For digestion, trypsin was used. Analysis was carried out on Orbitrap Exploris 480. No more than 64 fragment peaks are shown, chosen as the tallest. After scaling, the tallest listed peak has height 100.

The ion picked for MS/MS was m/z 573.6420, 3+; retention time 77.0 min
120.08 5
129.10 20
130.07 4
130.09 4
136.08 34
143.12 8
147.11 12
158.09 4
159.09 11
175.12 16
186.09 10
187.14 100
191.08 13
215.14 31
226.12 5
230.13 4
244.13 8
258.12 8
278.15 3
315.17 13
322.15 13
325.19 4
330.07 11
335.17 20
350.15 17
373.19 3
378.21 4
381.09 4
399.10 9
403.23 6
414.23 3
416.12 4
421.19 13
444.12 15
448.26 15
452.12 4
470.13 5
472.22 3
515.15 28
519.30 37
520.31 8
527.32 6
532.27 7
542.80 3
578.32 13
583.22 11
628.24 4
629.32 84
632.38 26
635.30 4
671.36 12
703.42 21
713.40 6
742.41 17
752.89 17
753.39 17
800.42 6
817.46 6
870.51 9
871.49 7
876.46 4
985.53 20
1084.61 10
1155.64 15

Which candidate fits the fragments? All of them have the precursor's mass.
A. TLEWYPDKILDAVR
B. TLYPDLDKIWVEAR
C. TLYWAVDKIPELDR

The answer is C.

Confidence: 99%
Fragment matches:
ion	m/z
a2	187.14
y5	629.32
immonium Y	136.08
b2	215.14
y8	985.53
y12++ isotope	753.39
y6	742.41
y12++	752.89
YW internal	350.15
y1	175.12
y10	1155.64
y10++	578.32
YW-CO internal	322.15
y5++	315.17
YWA internal	421.19
y11++	671.36
immonium W	159.09
y9	1084.61
y7	870.51
y4-NH3++	258.12
DK internal	244.13
y4	532.27
y13-H2O++	800.42
y3	403.23
b3	378.21
y1-NH3	158.09
AVDK internal	414.23
y9++	542.80
WAVD internal	472.22